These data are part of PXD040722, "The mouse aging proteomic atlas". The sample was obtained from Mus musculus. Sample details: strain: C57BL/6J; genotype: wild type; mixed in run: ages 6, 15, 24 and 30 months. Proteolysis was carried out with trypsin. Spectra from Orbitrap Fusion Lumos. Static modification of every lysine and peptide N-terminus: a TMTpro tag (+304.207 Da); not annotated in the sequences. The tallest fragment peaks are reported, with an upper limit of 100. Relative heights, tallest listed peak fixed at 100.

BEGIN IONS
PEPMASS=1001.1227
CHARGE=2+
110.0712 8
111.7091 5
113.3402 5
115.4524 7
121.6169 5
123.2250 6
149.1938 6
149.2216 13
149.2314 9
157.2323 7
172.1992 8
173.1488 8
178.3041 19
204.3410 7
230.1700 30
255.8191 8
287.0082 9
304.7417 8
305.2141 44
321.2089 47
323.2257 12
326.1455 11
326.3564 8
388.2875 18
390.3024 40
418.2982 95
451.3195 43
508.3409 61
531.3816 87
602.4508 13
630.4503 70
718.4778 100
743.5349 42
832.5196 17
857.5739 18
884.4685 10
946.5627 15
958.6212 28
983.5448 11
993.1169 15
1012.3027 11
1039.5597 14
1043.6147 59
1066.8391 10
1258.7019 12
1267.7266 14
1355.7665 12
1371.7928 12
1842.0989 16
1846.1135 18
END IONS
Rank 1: ILVLNTPNNPLGK
Chance of being right: 0.99
Mods: only the fixed ones
Chemical formula: C79[13C]14H159N19[15N]4O24
Error: +1.5 ppm
Intensity explained: 67%
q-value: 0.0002
Protein: Kynurenine--oxoglutarate transaminase 1 (Kyat1, Q8BTY1)
Position in protein: 177-189
Species: Mus musculus
Precursor neutral mass: 2000.231 Da
Order not fixed by the main ion series: P10-L11
Fragment matches: 305.2141 [tag ion], 326.1455 [int PNN], 390.3024 [a1], 418.2982 [b1], 451.3195 [y1], 508.3409 [y2], 531.3816 [b2], 602.4508 [a3], 630.4503 [b3], 718.4778 [y4], 743.5349 [b4], 832.5196 [y5], 857.5739 [b5], 946.5627 [y6], 958.6212 [b6], 1043.6147 [y7], 1258.7019 [y9], 1371.7928 [y10]